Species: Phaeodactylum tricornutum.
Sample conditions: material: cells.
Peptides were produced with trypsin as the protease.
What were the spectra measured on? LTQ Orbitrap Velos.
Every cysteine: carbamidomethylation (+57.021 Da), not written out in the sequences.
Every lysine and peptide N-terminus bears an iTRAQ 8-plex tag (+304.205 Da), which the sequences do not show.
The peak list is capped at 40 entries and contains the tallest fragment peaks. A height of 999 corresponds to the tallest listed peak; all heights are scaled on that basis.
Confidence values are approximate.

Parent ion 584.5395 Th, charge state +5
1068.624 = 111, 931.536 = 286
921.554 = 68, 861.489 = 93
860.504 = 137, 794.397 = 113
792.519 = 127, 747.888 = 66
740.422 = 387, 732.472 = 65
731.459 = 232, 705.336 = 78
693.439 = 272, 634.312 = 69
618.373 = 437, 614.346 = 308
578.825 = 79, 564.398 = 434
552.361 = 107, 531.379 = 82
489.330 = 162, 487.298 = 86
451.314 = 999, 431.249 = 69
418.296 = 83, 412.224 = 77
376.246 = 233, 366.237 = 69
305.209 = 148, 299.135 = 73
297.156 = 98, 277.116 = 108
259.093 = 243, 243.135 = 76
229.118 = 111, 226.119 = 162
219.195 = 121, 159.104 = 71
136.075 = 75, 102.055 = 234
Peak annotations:
* 451.314 = y1
* 564.398 = y2
* 693.439 = y3
* 792.519 = y4
* 921.554 = y5
* 1068.624 = y6
* 740.422 = y10^2
* 376.246 = b1
* 489.330 = b2
* 618.373 = b3
* 731.459 = b4
* 860.504 = b5
* 931.536 = b6
* 226.119 = PQ internal
* 229.118 = EV internal
* 243.135 = IE internal
* 277.116 = FE internal
* 297.156 = APQ internal
* 299.135 = PNS internal
* 102.055 = Imm-E
* 305.209 = tag ion
Call: AIEIEAPQAVLPNSIFEVEIK
Probability correct: 99%
Other possibilities: n/a
Modifications: only the fixed ones; Calculated monoisotopic mass: 2917.6626 Da; Mass error: -0.5 ppm; Backbone bonds with an ion: 13 of 20; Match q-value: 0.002; Protein's organism: Phaeodactylum tricornutum